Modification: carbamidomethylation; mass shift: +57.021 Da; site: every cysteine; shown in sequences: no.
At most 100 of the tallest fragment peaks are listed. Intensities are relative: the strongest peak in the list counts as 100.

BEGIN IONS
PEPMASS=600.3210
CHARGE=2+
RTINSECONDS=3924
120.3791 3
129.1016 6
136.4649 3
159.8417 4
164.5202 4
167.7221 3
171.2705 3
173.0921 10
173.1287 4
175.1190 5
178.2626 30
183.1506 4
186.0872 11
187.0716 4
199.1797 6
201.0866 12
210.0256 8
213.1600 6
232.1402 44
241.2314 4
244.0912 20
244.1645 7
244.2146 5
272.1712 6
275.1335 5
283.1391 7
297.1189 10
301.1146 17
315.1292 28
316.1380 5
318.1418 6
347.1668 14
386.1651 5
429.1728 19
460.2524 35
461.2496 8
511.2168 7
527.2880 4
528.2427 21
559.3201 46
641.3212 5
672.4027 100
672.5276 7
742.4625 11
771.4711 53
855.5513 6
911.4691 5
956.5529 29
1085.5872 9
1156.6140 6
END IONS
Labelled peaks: 175.12 (y1), 232.14 (y2), 347.17 (y3), 460.25 (y4), 559.32 (y5), 672.40 (y6), 771.47 (y7), 956.55 (y9), 1085.59 (y10), 244.09 (b2), 301.11 (b3), 429.17 (b4), 528.24 (b5), 641.32 (b6), 511.22 (b5-NH3), 186.09 (int GQ), 187.07 (int EG), 213.16 (int VL), 297.12 (int EGQ-H2O), 315.13 (int EGQ)
Likeliest peptide: (carb)-AEGQVLVLDGR [85%]; else something else [15%]
Chemical formula: C50H86N16O18 | Calculated monoisotopic mass: 1198.6306 Da | Mass error: -2.6 ppm | Species: Mus musculus | Precursor neutral mass: 1198.627 Da | Order not shown by the fragments: none

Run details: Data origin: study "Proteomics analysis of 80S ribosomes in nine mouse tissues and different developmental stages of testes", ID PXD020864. The sample comes from Mus musculus. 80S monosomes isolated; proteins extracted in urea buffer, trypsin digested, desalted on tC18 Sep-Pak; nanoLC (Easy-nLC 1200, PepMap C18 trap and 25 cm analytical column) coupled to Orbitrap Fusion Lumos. Sample conditions: material: liver; time: adult; extract: 80S ribosome (monosome) proteins. The sample was digested using trypsin. Instrument used: Orbitrap Fusion Lumos. Fragmentation used: HCD.